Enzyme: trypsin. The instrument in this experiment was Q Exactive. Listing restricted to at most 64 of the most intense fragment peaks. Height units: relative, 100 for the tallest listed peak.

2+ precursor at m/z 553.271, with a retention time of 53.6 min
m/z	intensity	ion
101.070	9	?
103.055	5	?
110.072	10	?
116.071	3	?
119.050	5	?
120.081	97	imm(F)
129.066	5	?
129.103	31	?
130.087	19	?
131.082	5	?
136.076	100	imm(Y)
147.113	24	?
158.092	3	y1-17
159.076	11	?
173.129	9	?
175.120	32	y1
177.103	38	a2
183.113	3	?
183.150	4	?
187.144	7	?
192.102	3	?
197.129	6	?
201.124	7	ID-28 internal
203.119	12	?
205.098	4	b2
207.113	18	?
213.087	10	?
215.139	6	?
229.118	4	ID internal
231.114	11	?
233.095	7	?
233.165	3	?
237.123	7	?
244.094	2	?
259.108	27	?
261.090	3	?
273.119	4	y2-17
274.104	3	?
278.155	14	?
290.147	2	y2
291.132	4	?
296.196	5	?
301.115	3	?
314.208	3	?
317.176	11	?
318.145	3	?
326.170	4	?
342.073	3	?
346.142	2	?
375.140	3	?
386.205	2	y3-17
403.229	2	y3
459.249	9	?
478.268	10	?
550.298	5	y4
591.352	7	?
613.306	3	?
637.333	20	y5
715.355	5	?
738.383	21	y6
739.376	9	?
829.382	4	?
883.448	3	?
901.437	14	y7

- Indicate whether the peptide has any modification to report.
  None.

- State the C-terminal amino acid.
  R (arginine).

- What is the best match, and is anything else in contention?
  GFYTSFIDR (high, 99%)